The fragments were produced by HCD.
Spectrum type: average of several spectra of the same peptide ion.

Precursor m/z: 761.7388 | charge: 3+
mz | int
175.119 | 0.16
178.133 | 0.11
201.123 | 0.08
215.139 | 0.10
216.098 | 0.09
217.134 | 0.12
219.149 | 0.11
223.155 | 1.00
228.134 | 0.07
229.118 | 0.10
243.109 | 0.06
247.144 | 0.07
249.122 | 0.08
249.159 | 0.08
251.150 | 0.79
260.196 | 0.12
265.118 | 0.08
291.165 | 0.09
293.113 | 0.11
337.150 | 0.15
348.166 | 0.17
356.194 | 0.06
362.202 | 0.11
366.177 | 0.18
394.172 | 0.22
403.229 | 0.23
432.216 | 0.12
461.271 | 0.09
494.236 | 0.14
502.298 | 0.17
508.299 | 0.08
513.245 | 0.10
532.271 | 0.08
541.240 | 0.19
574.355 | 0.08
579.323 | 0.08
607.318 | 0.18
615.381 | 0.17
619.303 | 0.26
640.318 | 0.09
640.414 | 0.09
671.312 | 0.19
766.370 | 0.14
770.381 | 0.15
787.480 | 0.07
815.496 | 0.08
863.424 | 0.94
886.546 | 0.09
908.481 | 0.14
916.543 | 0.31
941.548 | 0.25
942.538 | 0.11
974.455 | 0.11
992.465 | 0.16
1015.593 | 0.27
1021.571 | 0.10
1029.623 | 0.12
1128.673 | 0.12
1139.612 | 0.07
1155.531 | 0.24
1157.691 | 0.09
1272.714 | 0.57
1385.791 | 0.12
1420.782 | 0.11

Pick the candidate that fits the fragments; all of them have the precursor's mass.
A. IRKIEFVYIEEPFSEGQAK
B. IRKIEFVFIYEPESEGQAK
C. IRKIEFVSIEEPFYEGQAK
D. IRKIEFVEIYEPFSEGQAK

Select D (IRKIEFVEIYEPFSEGQAK). Matched b and y ions by option: 11 for A, 7 for B, 6 for C and 15 for D.

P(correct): 99%
Annotation: 863.424 y_8, 1015.593 b_8, 619.303 y_6, 1155.531 y_10, 403.229 y_4, 992.465 y_9, 766.370 y_7, 432.216 y_8++, 1128.673 b_9, 974.455 y_9-H2O, 1420.782 b_11, 886.546 b_7, 640.414 b_5, 508.299 b_8++, 532.271 y_5, 201.123 y_2-NH3, 787.480 b_6